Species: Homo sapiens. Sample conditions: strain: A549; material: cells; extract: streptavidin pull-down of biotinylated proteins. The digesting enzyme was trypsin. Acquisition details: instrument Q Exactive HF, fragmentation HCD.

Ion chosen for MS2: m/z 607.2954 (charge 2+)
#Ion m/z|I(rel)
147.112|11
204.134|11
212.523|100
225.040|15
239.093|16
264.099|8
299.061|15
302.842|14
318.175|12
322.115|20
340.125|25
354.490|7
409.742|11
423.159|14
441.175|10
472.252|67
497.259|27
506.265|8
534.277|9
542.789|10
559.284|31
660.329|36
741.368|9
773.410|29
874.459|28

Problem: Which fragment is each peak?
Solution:
147.11 y1
204.13 y2
318.18 y4
472.25 y6
559.28 y7
660.33 y8
773.41 y9
874.46 y10
506.27 y11++
340.13 b3
441.18 b4
497.26 y11-H2O++
322.12 b3-H2O
423.16 b4-H2O

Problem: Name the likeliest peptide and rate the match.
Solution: SDHTLTSPGGGGK [very high, 99%]

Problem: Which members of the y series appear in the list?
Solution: y1, y2, y4, y6, y7, y8, y9, y10 and y11.

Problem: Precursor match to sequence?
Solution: +2.3 ppm, based on a calculated m/z of 607.2940.